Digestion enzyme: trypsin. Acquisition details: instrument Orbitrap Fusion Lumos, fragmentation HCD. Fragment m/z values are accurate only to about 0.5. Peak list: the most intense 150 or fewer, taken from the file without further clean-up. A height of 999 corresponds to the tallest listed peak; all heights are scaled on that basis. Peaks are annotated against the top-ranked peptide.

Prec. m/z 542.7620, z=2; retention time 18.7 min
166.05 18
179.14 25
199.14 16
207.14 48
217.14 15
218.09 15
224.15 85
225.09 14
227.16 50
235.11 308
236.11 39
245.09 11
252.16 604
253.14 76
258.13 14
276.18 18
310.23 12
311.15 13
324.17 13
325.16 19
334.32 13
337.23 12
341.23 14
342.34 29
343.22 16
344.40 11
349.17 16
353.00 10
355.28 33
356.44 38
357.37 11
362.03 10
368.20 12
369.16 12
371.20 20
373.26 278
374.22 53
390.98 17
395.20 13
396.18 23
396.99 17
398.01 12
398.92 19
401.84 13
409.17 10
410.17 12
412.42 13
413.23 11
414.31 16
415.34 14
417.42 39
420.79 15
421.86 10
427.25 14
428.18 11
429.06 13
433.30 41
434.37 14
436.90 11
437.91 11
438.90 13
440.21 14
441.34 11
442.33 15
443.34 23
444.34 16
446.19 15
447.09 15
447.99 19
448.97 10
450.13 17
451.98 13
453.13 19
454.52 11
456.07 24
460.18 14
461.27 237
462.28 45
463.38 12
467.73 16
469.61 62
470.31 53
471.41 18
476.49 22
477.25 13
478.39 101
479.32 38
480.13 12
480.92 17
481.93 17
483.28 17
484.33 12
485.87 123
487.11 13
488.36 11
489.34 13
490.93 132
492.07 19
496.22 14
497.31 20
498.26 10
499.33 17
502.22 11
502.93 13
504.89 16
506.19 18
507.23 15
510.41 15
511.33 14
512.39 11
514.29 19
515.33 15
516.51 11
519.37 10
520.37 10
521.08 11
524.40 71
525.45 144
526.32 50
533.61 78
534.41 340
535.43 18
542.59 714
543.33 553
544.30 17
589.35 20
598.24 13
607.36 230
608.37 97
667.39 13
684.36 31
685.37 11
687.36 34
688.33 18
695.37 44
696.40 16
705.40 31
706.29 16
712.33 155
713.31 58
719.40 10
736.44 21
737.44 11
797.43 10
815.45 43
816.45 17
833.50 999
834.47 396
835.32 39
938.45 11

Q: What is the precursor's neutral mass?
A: 1083.509 Da, obtained as 2 × (m/z − 1.00728).

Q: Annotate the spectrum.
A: 373.26 = y3; 607.36 = y5; 736.44 = y6; 833.50 = y7; 417.42 = y7^2; 485.87 = y8^2; 252.16 = b2; 478.39 = b4; 712.33 = b6; 355.28 = y3-18; 815.45 = y7-18; 235.11 = b2-17; 461.27 = b4-17; 695.37 = b6-17; 224.15 = a2; 684.36 = a6; 374.22 = y3 isotope; 462.28 = b4-17 isotope; 479.32 = b4 isotope; 608.37 = y5 isotope; 696.40 = b6-17 isotope; 713.31 = b6 isotope; 737.44 = y6 isotope; 816.45 = y7-18 isotope; 834.47 = y7 isotope

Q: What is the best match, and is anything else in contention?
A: NHPEPHPEK (almost certain, 99%)

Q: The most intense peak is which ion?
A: m/z: 833.50 | Ion: y7 | Description: the last 7 residues (PEPHPEK), charge 1+

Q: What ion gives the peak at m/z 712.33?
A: The ion b6 accounts for m/z 712.33: the first 6 residues (NHPEPH), charge 1+.

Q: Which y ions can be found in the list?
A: y3, y5, y6, y7 and y8.

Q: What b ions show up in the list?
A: b2, b4 and b6.